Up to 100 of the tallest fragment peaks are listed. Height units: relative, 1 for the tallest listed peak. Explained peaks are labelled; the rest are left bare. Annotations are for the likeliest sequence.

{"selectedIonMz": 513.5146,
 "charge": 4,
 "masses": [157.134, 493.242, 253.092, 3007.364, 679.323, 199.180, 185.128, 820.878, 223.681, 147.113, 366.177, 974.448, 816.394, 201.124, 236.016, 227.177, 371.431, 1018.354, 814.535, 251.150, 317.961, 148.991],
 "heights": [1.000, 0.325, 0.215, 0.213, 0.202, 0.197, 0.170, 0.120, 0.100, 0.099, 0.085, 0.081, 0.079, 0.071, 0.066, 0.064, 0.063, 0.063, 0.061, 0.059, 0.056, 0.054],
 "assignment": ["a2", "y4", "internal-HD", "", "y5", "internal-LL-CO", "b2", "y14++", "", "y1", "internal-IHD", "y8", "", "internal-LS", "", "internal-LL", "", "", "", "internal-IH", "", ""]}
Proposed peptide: ALLIHDLSDVASHWSC(+57.02)VK
Confidence: 90%
Theoretical neutral mass: 2050.0306 Da; Error: -0.6 ppm; Share of listed intensity explained: 78%; Backbone bonds with an ion: 6 of 17; Source protein: Carbamoyl phosphate synthase small chain (carA, A0A060HHP4)

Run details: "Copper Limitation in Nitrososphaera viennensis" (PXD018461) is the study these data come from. The sample was obtained from Nitrososphaera viennensis EN76. Sample details: strain: EN76; material: cells; treatment: copper limitation (TETA chelator); time: 13 days; extract: TRIzol protein extract. The peptides result from digestion with trypsin. The instrument used was Q Exactive Plus. The software merged each recognised isotope cluster into one peak at charge 1.